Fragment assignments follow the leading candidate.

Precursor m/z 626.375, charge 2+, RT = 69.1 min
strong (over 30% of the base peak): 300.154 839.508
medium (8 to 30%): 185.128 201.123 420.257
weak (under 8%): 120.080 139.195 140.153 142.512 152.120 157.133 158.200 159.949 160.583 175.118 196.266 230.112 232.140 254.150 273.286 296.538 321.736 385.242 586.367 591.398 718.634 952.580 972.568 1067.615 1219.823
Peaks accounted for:
  175.118 y1 +R
  232.140 y2 +G
  586.367 y5 +IIQ
  839.508 y8 +PGV
  420.257 y8^2
  952.580 y9 +L
  1067.615 y10 +D
  185.128 b2 +LA
  300.154 b3 +D
  157.133 a2
  254.150 int PGV
First choice: LADLPGVIIQGR
Confidence: 99%
Modified residues: none | Formula: C56H98N16O16 | Theoretical neutral mass: 1250.7347 Da | From protein: Proline iminopeptidase (THSYN_27580, A0A2K8UFK1) | Position in protein: 256-267 | Measured neutral mass: 1250.735 Da | Stretches of unproven order: L1-A2, P5-V7, I8-Q10

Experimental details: This one is from Candidatus Thiodictyon syntrophicum str. Cad16. Cleaved with trypsin. Spectra from Q Exactive, fragmentation method HCD.